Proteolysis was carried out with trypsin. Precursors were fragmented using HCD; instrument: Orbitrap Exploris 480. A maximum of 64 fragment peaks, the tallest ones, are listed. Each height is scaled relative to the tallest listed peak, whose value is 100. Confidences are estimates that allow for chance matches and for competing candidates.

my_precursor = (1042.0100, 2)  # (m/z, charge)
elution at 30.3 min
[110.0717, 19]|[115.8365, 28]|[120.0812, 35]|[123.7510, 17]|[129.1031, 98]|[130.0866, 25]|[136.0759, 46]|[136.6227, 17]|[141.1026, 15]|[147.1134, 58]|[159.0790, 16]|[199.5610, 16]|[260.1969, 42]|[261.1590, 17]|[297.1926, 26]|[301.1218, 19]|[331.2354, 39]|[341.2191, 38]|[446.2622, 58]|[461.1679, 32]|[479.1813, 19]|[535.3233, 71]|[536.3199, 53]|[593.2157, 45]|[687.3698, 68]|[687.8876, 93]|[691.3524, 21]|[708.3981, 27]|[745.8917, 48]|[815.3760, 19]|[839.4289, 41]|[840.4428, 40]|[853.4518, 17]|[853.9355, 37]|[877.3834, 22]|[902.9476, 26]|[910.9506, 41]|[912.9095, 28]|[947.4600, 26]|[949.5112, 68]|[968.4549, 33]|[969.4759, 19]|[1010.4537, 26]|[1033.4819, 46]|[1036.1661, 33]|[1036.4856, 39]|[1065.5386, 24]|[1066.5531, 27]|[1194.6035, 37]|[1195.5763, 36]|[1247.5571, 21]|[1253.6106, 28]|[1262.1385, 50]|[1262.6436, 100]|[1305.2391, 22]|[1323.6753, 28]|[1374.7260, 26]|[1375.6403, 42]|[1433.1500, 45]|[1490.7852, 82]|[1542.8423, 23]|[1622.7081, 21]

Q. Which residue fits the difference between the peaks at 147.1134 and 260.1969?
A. Delta = 113.0835; match: leucine or isoleucine (L/I) (residue mass 113.0841).

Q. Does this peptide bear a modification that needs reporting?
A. Negative.

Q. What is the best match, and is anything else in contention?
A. FDDTNPAKEEVEYVDAIK
Est. probability: 0.99

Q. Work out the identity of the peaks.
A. 120.08 = immonium F, 129.10 = y1-H2O, 130.09 = y1-NH3, 136.08 = immonium Y, 147.11 = y1, 260.20 = y2, 297.19 = internal PAK, 331.24 = y3, 446.26 = y4, 461.17 = b4-H2O, 479.18 = b4, 593.22 = b5, 691.35 = y6-NH3, 708.40 = y6, 745.89 = y13++, 853.45 = y15++, 910.95 = y16++, 968.45 = y17++, 1033.48 = precursor-NH3++, 1065.54 = y9, 1194.60 = y10, 1490.79 = y13
Apparently also in the isolation window: APSPKPSGNIPPPIVEPAPPLPDGYVPPPPK, 3+, precursor 1041.58. Ions: 341.22 = y3, 535.32 = y5, 949.51 = b10, 1066.55 = y10